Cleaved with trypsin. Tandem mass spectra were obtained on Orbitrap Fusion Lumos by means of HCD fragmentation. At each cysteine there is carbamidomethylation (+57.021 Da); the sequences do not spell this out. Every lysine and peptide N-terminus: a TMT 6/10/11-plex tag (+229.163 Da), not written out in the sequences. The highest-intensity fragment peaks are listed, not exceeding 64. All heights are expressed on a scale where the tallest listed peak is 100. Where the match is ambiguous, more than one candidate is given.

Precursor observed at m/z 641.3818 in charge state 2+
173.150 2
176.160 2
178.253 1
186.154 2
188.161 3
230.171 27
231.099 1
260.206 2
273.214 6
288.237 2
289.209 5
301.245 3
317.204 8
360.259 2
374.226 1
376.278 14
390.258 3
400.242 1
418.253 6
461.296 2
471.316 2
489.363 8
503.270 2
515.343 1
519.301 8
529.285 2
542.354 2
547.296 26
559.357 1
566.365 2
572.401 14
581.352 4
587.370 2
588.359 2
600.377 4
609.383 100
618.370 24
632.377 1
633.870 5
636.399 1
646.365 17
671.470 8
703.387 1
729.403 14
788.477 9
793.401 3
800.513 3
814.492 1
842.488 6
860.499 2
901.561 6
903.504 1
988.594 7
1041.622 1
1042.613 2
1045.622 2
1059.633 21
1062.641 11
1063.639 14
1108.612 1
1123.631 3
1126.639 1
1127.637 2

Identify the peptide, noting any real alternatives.
* STEVM(ox)IK (high)

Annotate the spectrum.
prec-64^2 609.38 | intact tag 230.17 | b3 547.30 | a4 618.37 | b4 646.37 | y1 376.28 | y3-64 572.40 | b5-64 729.40 | b1 317.20 | y2 489.36 | a3 519.30 | y4-64 671.47 | y6-64 901.56 | b6-64 842.49 | b2 418.25 | a1 289.21 | b5 793.40 | a2 390.26 | y5-64 800.51 | b3-18 529.29 | prec-18^2 632.38 | b2-18 400.24 | y3 636.40

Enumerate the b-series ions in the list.
b1, b2, b3, b4 and b5.

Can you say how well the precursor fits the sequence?
The m/z should be 641.3781 in theory, so the error is +5.8 ppm.